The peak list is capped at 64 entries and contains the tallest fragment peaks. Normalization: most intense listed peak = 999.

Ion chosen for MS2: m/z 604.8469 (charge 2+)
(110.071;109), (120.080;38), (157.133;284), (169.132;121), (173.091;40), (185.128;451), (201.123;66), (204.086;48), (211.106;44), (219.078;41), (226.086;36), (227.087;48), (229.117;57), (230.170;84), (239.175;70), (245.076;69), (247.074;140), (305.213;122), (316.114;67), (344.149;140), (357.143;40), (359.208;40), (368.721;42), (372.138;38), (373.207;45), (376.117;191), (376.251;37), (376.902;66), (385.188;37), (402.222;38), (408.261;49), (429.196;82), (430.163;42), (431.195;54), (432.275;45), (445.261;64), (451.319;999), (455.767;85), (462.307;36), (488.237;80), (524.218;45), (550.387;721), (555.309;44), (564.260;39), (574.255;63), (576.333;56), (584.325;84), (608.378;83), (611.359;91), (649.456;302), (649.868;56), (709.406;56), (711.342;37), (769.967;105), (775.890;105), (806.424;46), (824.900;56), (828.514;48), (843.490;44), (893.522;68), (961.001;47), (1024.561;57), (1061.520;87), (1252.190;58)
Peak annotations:
mz,ion
451.319,y(1) +K[TMTpro]
550.387,y(2) +V
649.456,y(3) +V
893.522,y(5) +DE
1024.561,y(6) +M
185.128,b(2) +AL
431.195,b(4) +MD
157.133,a(2)
201.123,int. EV-CO
211.106,int. EV-H2O
219.078,int. MD-CO
229.117,int. EV
245.076,int. DE
247.074,int. MD
376.117,int. MDE
305.213,whole tag
Peptide matches:
1) ALMDEVVK[TMTpro] (0.99)
Theoretical neutral mass: 1207.6807 Da; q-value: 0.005; Protein: Phosphoglycerate kinase 1 (PGK1, P00558); Taxon: Homo sapiens; Neutral mass: 1207.679 Da

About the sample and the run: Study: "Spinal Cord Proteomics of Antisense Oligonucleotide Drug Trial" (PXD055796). Sample species: Homo sapiens. Recorded for this sample: run type: fraction series; material: spinal cord tissue; extract: high-pH reversed-phase peptide fraction; fraction: 55. The proteins were cleaved with trypsin. Fragmentation was carried out by HCD, with Orbitrap Astral as the instrument.